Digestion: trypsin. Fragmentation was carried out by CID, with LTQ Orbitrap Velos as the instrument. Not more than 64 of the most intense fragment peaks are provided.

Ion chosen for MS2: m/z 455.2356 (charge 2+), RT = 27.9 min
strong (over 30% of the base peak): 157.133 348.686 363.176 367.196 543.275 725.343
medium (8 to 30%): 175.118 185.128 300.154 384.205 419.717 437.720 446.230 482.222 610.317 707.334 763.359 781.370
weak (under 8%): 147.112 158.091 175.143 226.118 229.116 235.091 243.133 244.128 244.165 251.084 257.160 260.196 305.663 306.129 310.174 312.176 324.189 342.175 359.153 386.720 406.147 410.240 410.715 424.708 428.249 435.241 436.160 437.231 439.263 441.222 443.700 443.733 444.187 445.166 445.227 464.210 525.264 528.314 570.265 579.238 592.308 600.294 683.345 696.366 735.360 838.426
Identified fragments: y6 (725.343), y3 (367.196), b5 (543.275), y6++ (363.176), a2 (157.133), y7++ (419.717), prec-H2O++ (446.230), b7 (763.359), y5 (610.317), y6-H2O (707.334), y4 (482.222), b2 (185.128), b3 (300.154), b4 (428.249), y1 (147.112), b5-H2O (525.264), int DK (244.128), y2 (310.174), y5-H2O (592.308), int LD (229.116), b6 (600.294), a7 (735.360), b4-H2O (410.240), y7-H2O++ (410.715), y5++ (305.663), y4-H2O (464.210), int DKD (359.153), y7 (838.426)
Best candidate: ALDKDGYK
ID confidence: 99%
Other contenders: -
PTMs: none; Elemental formula: C40H64N10O14; Monoisotopic mass: 908.4603 Da; Matched intensity: 75%; Bond coverage: 7 of 7; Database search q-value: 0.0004